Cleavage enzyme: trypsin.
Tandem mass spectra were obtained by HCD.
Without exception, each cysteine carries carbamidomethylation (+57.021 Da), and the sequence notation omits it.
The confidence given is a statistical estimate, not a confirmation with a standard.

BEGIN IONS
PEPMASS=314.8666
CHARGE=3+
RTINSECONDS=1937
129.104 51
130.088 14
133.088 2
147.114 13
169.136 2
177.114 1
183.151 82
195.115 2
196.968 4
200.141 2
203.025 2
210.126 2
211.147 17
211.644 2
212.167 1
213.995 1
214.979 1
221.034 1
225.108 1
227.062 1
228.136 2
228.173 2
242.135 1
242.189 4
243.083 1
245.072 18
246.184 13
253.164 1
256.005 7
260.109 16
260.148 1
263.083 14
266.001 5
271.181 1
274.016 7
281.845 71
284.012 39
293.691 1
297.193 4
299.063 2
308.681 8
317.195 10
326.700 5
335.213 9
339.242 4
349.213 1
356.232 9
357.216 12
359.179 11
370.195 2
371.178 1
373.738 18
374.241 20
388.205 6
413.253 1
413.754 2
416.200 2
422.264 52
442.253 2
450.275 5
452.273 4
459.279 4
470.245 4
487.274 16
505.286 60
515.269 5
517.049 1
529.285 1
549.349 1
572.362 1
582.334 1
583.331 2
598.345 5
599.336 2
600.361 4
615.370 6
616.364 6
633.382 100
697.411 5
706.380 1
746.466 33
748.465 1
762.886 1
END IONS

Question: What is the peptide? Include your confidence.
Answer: VPIKMQVK 99%

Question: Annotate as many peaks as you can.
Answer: {"147.114": "y1", "246.184": "y2", "374.241": "y3", "505.286": "y4", "633.382": "y5", "317.195": "y5++", "746.466": "y6", "373.738": "y6++", "422.264": "y7++", "281.845": "y7+++", "697.411": "b6", "349.213": "b6++", "129.104": "y1-H2O", "130.088": "y1-NH3", "228.173": "y2-H2O", "356.232": "y3-H2O", "357.216": "y3-NH3", "487.274": "y4-H2O", "308.681": "y5-NH3++", "413.754": "y7-NH3++", "211.147": "b4-NH3++", "169.136": "a2", "200.141": "int. QV-CO", "228.136": "int. QV", "242.189": "int. IK", "260.109": "int. MQ", "260.148": "int. KM", "339.242": "int. PIK", "359.179": "int. MQV", "388.205": "int. KMQ", "598.345": "int. PIKMQ"}